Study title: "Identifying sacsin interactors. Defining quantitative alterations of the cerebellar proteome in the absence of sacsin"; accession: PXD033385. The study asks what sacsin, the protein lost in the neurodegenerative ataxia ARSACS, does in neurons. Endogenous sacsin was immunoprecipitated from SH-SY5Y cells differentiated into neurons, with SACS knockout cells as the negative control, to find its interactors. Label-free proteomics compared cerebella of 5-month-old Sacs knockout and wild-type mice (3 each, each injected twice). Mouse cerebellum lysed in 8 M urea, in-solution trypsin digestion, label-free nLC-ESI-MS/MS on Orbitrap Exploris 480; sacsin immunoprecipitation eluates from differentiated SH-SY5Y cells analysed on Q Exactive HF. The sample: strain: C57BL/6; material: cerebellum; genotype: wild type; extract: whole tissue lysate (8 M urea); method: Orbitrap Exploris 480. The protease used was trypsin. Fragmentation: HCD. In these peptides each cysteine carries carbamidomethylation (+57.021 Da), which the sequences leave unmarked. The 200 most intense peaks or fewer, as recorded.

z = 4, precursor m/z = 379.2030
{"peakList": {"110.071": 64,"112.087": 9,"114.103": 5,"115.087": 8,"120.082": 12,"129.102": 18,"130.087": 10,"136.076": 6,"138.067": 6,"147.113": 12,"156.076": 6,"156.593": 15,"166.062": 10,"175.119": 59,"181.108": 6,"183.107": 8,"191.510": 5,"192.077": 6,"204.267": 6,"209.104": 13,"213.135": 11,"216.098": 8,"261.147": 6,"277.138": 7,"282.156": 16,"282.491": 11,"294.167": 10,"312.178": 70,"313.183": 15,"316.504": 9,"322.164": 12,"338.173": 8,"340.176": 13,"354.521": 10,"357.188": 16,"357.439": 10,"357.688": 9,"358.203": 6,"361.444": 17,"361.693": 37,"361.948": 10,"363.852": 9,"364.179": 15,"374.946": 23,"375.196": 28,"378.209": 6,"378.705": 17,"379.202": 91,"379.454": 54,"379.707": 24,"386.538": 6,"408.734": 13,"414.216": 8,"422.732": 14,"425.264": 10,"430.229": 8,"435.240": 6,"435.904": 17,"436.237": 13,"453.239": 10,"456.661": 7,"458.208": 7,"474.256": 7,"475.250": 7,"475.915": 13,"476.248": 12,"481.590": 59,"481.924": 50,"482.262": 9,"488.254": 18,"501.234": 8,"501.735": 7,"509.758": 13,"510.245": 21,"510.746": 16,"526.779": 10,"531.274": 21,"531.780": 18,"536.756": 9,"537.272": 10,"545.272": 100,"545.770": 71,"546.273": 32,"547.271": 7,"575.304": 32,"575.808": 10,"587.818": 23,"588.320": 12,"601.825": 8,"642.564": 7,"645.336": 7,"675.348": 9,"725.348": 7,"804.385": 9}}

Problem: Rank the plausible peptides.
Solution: {"AHRPPREMNIHR": "99%"}

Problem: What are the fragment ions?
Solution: 175.119 y1, 312.178 y2, 156.593 y2++, 425.264 y3, 213.135 y3++, 526.779 y8++, 575.304 y9++, 435.904 y10+++, 481.590 y11+++, 361.444 y11++++, 209.104 b2, 183.107 b3++, 422.732 b7++, 282.156 b7+++, 488.254 b8++, 545.272 b9++, 363.852 b9+++, 601.825 b10++, 294.167 y2-H2O, 414.216 b7-NH3++, 536.756 b9-NH3++, 181.108 a2, 374.946 precursor-NH3++++, 379.202 precursor++++, 110.071 imm(H), 112.087 imm(R-NH3), 282.491 b7+++ isotope, 313.183 y2 isotope, 375.196 precursor-NH3++++ isotope, 379.454 precursor++++ isotope, 379.707 precursor++++ 2nd isotope, 436.237 y10+++ isotope, 481.924 y11+++ isotope, 482.262 y11+++ 2nd isotope, 545.770 b9++ isotope, 546.273 b9++ 2nd isotope, 575.808 y9++ isotope